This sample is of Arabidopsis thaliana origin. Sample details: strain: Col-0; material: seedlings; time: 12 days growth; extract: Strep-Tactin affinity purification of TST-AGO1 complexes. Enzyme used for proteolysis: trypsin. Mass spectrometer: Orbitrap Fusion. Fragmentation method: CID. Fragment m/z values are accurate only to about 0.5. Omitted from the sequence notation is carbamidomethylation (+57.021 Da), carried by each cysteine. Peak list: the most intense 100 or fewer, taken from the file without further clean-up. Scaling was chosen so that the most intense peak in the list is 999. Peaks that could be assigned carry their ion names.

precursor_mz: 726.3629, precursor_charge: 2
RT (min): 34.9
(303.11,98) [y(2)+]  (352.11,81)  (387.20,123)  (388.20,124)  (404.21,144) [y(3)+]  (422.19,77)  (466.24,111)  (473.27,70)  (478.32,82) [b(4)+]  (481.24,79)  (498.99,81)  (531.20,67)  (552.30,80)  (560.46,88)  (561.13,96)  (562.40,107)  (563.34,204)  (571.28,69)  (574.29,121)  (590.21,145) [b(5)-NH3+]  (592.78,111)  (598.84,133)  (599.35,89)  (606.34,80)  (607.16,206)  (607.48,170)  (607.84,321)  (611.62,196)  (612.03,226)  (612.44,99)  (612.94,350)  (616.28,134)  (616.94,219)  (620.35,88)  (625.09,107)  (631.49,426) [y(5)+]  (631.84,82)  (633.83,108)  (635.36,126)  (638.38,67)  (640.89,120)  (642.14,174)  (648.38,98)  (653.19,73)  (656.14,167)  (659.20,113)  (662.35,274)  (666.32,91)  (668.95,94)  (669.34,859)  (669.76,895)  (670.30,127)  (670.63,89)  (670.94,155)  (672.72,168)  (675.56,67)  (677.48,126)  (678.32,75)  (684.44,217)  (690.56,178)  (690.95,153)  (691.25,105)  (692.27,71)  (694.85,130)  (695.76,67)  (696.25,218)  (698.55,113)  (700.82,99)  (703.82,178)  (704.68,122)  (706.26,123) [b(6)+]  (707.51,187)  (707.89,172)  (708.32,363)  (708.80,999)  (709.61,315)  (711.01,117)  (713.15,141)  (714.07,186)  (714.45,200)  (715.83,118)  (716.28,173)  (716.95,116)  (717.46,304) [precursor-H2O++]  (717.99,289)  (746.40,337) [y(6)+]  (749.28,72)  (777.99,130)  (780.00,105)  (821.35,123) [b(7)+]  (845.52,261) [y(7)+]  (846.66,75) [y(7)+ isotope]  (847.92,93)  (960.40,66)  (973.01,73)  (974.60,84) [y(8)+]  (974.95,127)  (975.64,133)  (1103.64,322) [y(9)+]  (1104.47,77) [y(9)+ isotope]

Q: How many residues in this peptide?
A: 12 residues long.

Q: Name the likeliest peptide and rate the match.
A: GYQEEVDNITKR
Assignment confidence: 0.99
Other candidates: none found

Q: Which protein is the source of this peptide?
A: Protein CASP (CASP, Q9LS42), residues 91 to 102; number of other genes with the same peptide: 2.

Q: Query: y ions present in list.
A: y2, y3, y5, y6, y7, y8 and y9.

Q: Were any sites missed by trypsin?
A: 1 found, after K11.